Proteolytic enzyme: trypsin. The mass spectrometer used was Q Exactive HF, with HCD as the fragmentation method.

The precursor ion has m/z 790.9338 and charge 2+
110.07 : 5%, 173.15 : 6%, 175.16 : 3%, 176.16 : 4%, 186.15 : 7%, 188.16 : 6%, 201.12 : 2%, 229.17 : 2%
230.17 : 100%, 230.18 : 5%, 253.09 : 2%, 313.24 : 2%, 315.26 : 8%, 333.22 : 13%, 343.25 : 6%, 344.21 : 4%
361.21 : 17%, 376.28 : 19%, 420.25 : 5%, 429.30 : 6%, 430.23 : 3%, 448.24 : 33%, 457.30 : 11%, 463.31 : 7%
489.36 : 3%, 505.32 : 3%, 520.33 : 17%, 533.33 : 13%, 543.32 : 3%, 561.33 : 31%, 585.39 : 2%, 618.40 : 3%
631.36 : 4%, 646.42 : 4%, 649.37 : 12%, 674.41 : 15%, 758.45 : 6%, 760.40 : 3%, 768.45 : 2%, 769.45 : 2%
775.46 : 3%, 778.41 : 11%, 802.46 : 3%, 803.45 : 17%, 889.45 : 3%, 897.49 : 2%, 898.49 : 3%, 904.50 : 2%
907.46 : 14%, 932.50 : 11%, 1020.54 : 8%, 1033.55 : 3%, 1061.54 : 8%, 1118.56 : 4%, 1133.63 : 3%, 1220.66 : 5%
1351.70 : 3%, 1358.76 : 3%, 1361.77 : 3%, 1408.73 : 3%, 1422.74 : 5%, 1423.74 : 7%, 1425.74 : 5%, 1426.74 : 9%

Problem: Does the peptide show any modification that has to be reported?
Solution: Yes. What should be reported: a TMT 6/10/11-plex tag on the N-terminus and a TMT 6/10/11-plex tag on K10.

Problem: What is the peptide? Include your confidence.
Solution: (+229.16)-MSLIEEEGSK(+229.16) [99%]

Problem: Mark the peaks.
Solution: 201.12 -> internal SL; 230.17 -> intact tag; 333.22 -> a(1)+; 361.21 -> b(1)+; 376.28 -> y(1)+; 420.25 -> a(2)+; 430.23 -> b(2)-H2O+; 448.24 -> b(2)+; 463.31 -> y(2)+; 520.33 -> y(3)+; 533.33 -> a(3)+; 543.32 -> b(3)-H2O+; 561.33 -> b(3)+; 631.36 -> y(4)-H2O+; 646.42 -> a(4)+; 649.37 -> y(4)+; 674.41 -> b(4)+; 760.40 -> y(5)-H2O+; 775.46 -> a(5)+; 778.41 -> y(5)+; 803.45 -> b(5)+; 889.45 -> y(6)-H2O+; 904.50 -> a(6)+; 907.46 -> y(6)+; 932.50 -> b(6)+; 1020.54 -> y(7)+; 1033.55 -> a(7)+; 1061.54 -> b(7)+; 1118.56 -> b(8)+; 1133.63 -> y(8)+; 1220.66 -> y(9)+

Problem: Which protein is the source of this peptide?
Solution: Glycogen phosphorylase, liver form (PYGL, P06737), residues 429 to 438.

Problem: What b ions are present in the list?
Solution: b1, b2, b3, b4, b5, b6, b7 and b8.

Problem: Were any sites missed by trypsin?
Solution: Zero missed sites.

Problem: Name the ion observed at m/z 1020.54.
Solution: Peak at m/z 1020.54, assigned y(7)+: the last 7 residues (IEEEGSK), charge 1+.